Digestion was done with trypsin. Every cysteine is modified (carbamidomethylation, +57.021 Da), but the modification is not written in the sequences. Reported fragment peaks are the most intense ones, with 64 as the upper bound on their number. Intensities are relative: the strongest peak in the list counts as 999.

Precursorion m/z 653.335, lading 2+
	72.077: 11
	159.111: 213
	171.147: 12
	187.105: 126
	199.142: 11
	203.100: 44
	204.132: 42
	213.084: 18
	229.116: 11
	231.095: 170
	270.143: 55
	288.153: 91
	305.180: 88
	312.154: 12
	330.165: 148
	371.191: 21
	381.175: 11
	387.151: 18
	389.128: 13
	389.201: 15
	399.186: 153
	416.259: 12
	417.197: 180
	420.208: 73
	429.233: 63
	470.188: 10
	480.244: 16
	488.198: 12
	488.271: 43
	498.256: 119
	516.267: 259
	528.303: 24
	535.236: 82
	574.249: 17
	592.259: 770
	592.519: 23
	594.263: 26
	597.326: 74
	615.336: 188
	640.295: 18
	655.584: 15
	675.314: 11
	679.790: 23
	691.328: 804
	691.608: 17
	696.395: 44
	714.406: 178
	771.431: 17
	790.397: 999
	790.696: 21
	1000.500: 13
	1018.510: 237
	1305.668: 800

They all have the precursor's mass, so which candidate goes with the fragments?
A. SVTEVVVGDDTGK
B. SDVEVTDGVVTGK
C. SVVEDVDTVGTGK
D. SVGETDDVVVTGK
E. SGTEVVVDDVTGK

A (SVTEVVVGDDTGK). Count the b and y ions that match: 15 for A, 2 for B, 3 for C, 3 for D and 2 for E.

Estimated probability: 0.90
Peak labels: 790.397 [y8], 691.328 [y7], 592.259 [y6], 516.267 [b5], 1018.510 [y10], 159.111 [a2], 615.336 [b6], 417.197 [b4], 714.406 [b7], 399.186 [b4-H2O], 330.165 [int VTE], 187.105 [b2], 498.256 [b5-H2O], 288.153 [b3], 305.180 [y3], 535.236 [y5], 597.326 [b6-H2O], 420.208 [y4], 429.233 [int VTEV], 270.143 [b3-H2O], 696.395 [b7-H2O], 488.271 [a5], 204.132 [y2], 371.191 [int VVGD], 387.151 [int VGDD], 574.249 [y6-H2O], 771.431 [b8], 389.201 [a4], 389.128 [int GDDT], 1000.500 [y10-H2O], 312.154 [int VTE-H2O]